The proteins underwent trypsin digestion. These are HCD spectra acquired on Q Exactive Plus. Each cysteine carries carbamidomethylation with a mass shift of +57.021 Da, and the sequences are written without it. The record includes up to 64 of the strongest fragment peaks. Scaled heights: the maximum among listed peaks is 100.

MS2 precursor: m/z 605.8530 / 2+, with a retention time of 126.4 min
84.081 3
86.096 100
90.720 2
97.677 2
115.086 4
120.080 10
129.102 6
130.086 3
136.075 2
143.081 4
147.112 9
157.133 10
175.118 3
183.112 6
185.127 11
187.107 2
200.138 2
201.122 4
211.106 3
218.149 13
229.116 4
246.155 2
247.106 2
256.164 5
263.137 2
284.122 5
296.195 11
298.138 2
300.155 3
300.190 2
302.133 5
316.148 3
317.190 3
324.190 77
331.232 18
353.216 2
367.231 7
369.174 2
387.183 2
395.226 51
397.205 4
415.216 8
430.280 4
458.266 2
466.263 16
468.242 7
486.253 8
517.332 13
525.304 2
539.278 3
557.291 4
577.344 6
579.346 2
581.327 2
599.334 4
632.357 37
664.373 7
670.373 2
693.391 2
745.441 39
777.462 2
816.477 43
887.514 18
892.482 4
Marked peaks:
y1	147.112
y2	218.149
y3	331.232
y5	517.332
y6	632.357
y7	745.441
y8	816.477
y9	887.514
b2	211.106
b3	324.190
b4	395.226
b5	466.263
b6	579.346
y1-H2O	129.102
y1-NH3	130.086
y2-H2O	200.138
y2-NH3	201.122
a2	183.112
a3	296.195
a4	367.231
int. AA-CO	115.086
int. AA	143.081
int. LA-CO	157.133
int. LA	185.127
int. SV	187.107
int. ID	229.116
int. LAA	256.164
int. DSV-H2O	284.122
int. IDS-H2O	298.138
int. AID	300.155
int. SVL	300.190
int. DSV	302.133
int. IDS	316.148
int. AIDS	387.183
int. IDSV	415.216
K-NH3 immonium	84.081
L/I immonium	86.096
Rank 1: [Gln->pyro-Glu]-QVLAAIDSVLAK
Confidence: 0.99
PTMs: cyclisation to pyroglutamate on the N-terminus
Elemental formula: C55H95N13O17
Monoisotopic mass: 1209.6969 Da
Error: -4.5 ppm
Bonds covered: 9 of 11
Neutral mass: 1209.691 Da
Order not fixed by the main ion series: Q1-V2, S8-V9